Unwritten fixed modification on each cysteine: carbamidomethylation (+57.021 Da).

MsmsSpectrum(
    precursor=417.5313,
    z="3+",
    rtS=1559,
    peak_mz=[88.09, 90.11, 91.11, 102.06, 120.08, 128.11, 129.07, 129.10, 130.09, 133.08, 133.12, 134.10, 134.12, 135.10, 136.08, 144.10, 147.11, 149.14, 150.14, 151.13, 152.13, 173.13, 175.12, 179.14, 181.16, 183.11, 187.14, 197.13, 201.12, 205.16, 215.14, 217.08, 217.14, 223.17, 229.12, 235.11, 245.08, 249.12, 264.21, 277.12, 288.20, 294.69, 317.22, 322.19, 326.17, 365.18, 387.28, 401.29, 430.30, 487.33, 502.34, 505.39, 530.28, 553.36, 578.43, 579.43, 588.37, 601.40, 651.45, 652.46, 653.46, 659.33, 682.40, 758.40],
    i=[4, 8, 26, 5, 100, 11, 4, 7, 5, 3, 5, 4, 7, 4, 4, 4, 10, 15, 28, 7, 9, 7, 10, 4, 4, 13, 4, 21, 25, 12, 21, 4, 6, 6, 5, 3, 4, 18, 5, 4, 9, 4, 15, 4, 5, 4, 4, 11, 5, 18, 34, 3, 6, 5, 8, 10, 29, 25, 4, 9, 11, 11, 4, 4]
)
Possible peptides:
  FDETVEAHFR [98%]
PTMs: none
Theoretical neutral mass: 1249.5728 Da
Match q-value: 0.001
Observed mass: 1249.572 Da
Order taken from the database: F1-T4, A7-H8
Annotated peaks: [(102.06, "E immonium"), (120.08, "F immonium"), (175.12, "y1"), (235.11, "a2"), (322.19, "y2"), (530.28, "y4"), (659.33, "y5"), (758.40, "y6")]

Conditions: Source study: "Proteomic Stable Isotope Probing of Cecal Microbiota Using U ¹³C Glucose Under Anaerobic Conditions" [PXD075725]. Experimental condition: organism: mouse cecal microbiota; treatment: 100% U-13C glucose labelling; medium: deoxygenated M9 medium with 0.3 g/L sodium thioglycolate; setting: anaerobic incubation. enzyme=trypsin. Acquisition details: instrument Orbitrap Fusion Lumos, fragmentation HCD.